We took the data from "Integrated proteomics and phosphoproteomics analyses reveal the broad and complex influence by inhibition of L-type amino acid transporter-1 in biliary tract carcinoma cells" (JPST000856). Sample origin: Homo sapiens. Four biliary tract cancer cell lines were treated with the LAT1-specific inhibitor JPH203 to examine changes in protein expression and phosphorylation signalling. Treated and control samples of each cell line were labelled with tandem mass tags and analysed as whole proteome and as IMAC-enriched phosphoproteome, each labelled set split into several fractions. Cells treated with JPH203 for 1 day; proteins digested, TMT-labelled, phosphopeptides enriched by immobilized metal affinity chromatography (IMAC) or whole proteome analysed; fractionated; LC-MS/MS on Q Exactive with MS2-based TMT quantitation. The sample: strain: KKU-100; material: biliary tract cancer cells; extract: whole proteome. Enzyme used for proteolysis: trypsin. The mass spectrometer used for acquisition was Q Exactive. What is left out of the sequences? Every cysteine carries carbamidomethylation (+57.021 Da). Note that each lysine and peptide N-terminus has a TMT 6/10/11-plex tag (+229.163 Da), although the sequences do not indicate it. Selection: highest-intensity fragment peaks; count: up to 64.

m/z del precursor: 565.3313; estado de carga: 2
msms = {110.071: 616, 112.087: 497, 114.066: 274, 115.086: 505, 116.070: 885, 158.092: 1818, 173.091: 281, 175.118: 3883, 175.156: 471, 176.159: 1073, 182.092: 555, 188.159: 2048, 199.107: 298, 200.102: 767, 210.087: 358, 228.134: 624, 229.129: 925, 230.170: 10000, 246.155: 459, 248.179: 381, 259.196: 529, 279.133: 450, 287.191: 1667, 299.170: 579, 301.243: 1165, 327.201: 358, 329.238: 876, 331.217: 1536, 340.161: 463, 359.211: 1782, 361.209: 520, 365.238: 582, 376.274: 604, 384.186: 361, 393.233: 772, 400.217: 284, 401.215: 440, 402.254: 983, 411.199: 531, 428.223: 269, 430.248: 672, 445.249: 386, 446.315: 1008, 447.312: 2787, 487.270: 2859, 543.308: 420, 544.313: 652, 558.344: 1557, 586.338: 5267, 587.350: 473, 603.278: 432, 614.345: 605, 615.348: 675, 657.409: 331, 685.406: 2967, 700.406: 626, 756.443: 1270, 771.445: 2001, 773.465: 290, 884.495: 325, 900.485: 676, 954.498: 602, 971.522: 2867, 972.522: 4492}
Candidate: EAGVVAQAR (very high, 99%)
PTMs: only the fixed ones; Chemical formula: C45[13C]4H85N14[15N]O15; Calculated mass: 1128.6454 Da; Precursor error: +2.3 ppm; Share of listed intensity explained: 56%; Cleavages seen: 8 of 8; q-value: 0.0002; Protein match: NAD-capped RNA hydrolase NUDT12 (NUDT12, Q9BQG2); Taxon: Homo sapiens; Precursor neutral mass: 1128.648 Da; Residues the ladder does not order: none
Labelled peaks: 112.087 = immonium R-NH3; 158.092 = y1-NH3; 175.118 = y1; 228.134 = internal AGV; 229.129 = y2-NH3; 230.170 = cleaved tag; 246.155 = y2; 299.170 = internal VAQ; 327.201 = internal AGVV; 331.217 = a1; 359.211 = b1; 402.254 = a2; 428.223 = y4-NH3; 430.248 = b2; 445.249 = y4; 487.270 = b3; 544.313 = y5; 558.344 = a4; 586.338 = b4; 657.409 = a5; 685.406 = b5; 700.406 = y7; 756.443 = b6; 771.445 = y8; 884.495 = b7